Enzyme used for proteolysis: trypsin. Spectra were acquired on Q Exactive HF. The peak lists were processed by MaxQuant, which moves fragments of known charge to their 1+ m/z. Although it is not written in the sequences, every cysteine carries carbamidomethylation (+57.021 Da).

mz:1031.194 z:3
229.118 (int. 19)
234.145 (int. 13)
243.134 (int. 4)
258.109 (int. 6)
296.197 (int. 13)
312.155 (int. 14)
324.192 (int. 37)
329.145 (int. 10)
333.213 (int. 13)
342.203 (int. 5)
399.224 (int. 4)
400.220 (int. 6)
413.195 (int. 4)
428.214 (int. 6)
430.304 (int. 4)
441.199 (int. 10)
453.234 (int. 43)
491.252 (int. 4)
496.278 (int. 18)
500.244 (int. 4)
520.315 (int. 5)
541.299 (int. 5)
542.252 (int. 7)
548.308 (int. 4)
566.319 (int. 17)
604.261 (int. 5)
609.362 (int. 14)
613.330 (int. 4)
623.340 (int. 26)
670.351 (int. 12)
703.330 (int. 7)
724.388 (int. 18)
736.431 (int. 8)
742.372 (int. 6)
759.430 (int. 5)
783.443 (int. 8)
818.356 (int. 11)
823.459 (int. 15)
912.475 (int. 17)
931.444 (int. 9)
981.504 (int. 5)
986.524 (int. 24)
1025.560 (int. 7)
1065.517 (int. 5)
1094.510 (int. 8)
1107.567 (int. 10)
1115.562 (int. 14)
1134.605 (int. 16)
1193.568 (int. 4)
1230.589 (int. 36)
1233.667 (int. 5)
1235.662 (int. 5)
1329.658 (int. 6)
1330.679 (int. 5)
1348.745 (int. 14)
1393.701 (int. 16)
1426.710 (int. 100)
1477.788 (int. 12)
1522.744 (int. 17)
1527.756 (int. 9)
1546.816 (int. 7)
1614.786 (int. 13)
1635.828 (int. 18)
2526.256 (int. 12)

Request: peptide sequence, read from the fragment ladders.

Precursor m/z 1031.194 at 3+ works out to 3090.560 Da neutral mass.

y series, read from the C-terminus, starting from water plus a proton (19.018):
y2 234.145: +215.127 = a gap that may be K + S (this step gives no order)
y3 333.213: +99.068 = V
y4 496.278: +163.065 = Y
y5 609.362: +113.084 = L/I
y6 724.388: +115.026 = D
y7 823.459: +99.071 = V
y8 986.524: +163.065 = Y
y9 1115.562: +129.038 = E
y10 1230.589: +115.027 = D
y11 1329.658: +99.069 = V
y12 1426.710: +97.052 = P
y13 1527.756: +101.046 = T
y14 1614.786: +87.030 = S
y? 2526.256: +911.470 = a gap (residues unknown)
From the end of the y ladder to the whole peptide (MH+): 565.31 = a gap (residues unknown)

Beginning at a proton (1.007), read the b ions from the N-terminus:
b? 324.192: +323.185 = a gap (residues unknown)
b? 453.234: +129.042 = E
b? 566.319: +113.085 = L/I
b? 623.340: +57.021 = G
b? 736.431: +113.091 = L/I
b? 1107.567: +371.136 = a gap (residues unknown)
b? 1235.662: +128.095 = K
b? 1348.745: +113.083 = L/I
b? 1477.788: +129.043 = E

Together the steps give <323.185>ELGL<371.136>KLESTPVDEYVDLYV<215.127>, with each open stretch written as its mass. L = Leu or Ile.

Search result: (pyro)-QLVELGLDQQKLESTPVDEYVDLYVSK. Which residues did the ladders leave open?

The gap of 323.185 is (pyro)-QLV, calculated 323.185.
The gap of 371.136 is DQQ, calculated 371.144.
The gap of 215.127 is SK, calculated 215.127.
Peptide mass: 3090.565 Da (calculated).

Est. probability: 0.99
Fragment assignments:
m/z 1426.710: y(12)
m/z 453.234: b(4)
m/z 324.192: b(3)
m/z 1230.589: y(10)
m/z 623.340: b(6)
m/z 986.524: y(8)
m/z 229.118: VE internal
m/z 724.388: y(6)
m/z 496.278: y(4)
m/z 566.319: b(5)
m/z 823.459: y(7)
m/z 312.155: PVD internal
m/z 1348.745: b(12)
m/z 609.362: y(5)
m/z 1115.562: y(9)
m/z 234.145: y(2)
m/z 296.197: a(3)
m/z 1614.786: y(14)
m/z 333.213: y(3)
m/z 2526.256: y(22)
m/z 1477.788: b(13)
m/z 1107.567: b(10)
m/z 441.199: PVDE internal
m/z 1527.756: y(13)
m/z 736.431: b(7)
m/z 1546.816: b(14)-H2O
m/z 703.330: PVDEYV internal
m/z 1329.658: y(11)
m/z 1235.662: b(11)
m/z 604.261: PVDEY internal
m/z 342.203: LVE internal
m/z 500.244: DQQK internal
m/z 548.308: b(5)-H2O
m/z 399.224: VELG internal
m/z 243.134: EL internal
m/z 491.252: YVDL internal